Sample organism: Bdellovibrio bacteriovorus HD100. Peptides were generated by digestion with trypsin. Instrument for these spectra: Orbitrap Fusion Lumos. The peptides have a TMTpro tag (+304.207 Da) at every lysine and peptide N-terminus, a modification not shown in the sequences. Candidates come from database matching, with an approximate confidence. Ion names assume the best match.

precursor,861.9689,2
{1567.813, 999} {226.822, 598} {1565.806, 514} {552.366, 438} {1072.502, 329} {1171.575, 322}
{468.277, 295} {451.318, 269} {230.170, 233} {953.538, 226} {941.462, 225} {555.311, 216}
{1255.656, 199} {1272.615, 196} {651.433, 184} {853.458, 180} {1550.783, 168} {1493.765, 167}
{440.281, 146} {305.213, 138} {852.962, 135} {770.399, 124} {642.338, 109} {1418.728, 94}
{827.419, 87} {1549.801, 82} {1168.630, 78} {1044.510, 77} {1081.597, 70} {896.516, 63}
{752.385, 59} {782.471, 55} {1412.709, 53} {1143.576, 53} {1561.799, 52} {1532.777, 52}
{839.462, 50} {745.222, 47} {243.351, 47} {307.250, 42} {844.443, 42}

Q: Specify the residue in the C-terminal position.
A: Lysine, K.

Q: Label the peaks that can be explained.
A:
| m/z | ion |
|---|---|
| 451.318 | y1 |
| 552.366 | y2 |
| 651.433 | y3 |
| 782.471 | y4 |
| 896.516 | y5 |
| 953.538 | y6 |
| 1081.597 | y7 |
| 1168.630 | y8 |
| 1255.656 | y9 |
| 468.277 | b1 |
| 555.311 | b2 |
| 642.338 | b3 |
| 770.399 | b4 |
| 827.419 | b5 |
| 941.462 | b6 |
| 1072.502 | b7 |
| 1171.575 | b8 |
| 1272.615 | b9 |
| 752.385 | b4-H2O |
| 440.281 | a1 |
| 1044.510 | a7 |
| 1143.576 | a8 |
| 852.962 | p-H2O 2+ |
| 853.458 | p-NH3 2+ |
| 305.213 | tag ion |

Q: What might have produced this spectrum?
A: YSSQGNMVTK
Est. probability: 0.99

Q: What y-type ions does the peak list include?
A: y1, y2, y3, y4, y5, y6, y7, y8 and y9.